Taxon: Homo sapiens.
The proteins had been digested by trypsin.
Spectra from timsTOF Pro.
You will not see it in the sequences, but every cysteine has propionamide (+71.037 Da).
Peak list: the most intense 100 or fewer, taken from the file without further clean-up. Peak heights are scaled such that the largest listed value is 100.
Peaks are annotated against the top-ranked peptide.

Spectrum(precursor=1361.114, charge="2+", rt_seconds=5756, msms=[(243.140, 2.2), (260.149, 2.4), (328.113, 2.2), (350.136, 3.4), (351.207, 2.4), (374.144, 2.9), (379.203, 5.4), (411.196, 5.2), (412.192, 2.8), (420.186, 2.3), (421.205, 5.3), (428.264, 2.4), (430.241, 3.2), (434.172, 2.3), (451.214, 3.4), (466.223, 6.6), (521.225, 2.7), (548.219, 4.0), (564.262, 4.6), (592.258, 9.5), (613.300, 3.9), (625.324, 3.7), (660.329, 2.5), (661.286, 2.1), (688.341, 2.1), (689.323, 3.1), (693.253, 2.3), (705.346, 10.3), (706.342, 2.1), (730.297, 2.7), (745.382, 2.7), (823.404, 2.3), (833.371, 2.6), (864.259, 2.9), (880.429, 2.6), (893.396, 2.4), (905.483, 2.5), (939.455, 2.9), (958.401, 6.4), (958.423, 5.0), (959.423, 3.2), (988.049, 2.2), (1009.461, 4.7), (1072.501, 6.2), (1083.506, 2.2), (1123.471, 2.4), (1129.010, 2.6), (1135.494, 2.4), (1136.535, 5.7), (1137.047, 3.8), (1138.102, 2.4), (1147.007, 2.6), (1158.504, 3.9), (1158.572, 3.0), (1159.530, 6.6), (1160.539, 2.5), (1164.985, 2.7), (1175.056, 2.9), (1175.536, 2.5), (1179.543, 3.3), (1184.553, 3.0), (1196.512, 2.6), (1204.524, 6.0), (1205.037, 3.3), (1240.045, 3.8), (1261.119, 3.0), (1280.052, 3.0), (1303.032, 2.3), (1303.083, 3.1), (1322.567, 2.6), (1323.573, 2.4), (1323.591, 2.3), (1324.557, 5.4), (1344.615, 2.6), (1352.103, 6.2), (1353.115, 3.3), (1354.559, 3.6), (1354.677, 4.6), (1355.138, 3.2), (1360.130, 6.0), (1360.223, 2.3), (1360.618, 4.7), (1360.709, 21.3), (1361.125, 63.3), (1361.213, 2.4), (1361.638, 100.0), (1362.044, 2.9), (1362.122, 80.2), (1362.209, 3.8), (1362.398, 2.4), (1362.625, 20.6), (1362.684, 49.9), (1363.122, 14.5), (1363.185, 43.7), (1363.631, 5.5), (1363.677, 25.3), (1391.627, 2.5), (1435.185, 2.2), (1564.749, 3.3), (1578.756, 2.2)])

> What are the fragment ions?
  379.203 y3
  466.223 y4
  564.262 a5
  592.258 b5
  613.300 y5
  705.346 b6
  958.423 y8
  959.423 y8 M+1
  1123.471 b9
  1147.007 y19(2+)
  1204.524 y20(2+)
  1240.045 y21(2+)
  1322.567 b11
  1323.573 b11 M+1
  1352.103 parent-H2O(2+)

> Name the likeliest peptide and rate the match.
ELADYLCEDAQQLSLEDTFSTMK
Est. probability: 98%